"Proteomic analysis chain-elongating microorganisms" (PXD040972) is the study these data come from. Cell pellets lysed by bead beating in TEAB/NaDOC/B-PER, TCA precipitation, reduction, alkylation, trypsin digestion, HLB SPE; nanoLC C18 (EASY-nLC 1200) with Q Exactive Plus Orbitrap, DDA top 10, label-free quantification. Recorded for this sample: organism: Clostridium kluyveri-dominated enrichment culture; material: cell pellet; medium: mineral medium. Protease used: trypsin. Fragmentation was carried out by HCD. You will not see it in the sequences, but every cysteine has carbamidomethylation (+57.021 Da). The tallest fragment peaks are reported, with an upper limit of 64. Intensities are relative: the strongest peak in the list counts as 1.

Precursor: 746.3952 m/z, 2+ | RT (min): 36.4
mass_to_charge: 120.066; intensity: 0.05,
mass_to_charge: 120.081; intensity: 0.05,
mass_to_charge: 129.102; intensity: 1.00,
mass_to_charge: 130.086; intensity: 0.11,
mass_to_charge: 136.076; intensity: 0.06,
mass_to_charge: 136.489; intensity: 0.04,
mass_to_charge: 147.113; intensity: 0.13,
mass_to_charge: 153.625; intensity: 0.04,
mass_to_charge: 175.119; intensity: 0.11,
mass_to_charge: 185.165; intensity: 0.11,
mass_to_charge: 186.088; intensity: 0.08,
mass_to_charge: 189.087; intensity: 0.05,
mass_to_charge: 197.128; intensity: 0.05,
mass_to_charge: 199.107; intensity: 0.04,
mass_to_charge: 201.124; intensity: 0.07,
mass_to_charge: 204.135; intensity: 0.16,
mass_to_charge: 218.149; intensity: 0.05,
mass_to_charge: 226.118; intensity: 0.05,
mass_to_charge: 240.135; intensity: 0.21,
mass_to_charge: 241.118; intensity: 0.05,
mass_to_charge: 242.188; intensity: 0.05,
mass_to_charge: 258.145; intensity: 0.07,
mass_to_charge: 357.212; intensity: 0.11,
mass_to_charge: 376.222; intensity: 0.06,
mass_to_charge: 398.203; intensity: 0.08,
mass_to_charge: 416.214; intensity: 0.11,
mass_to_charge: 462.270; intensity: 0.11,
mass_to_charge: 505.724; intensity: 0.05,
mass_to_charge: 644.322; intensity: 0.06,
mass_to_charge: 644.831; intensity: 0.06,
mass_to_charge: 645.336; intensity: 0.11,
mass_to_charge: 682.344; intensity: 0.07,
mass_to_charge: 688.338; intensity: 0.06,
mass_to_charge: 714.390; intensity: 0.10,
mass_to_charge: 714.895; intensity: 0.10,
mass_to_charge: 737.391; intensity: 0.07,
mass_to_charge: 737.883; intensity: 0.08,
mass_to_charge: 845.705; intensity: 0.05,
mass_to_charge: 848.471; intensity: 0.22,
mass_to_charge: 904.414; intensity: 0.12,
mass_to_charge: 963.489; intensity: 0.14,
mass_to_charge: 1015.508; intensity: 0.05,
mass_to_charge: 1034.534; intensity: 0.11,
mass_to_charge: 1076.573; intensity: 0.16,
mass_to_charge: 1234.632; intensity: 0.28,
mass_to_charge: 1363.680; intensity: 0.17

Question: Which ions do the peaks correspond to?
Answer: {"147.113": "y1", "204.135": "y2", "848.471": "y7", "963.489": "y8", "1234.632": "y11", "1363.680": "y12", "682.344": "y12++", "258.145": "b2", "416.214": "b4", "644.322": "b6", "1076.573": "b9", "644.831": "b11++", "129.102": "y1-H2O", "130.086": "y1-NH3", "240.135": "b2-H2O", "241.118": "b2-NH3", "398.203": "b4-H2O", "737.391": "prec-H2O++", "737.883": "prec-NH3++", "136.076": "imm. Y"}

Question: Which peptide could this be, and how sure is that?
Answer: KEGTLDYLRPDGK
Estimated confidence: 0.99

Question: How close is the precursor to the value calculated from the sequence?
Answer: The calculated m/z is 746.3937, so the error is +2.0 ppm.

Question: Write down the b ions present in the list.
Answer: b2, b4, b6, b9 and b11.

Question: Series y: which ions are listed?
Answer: y1, y2, y7, y8, y11 and y12.

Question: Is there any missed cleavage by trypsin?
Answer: 1, on the C-terminal side of K1.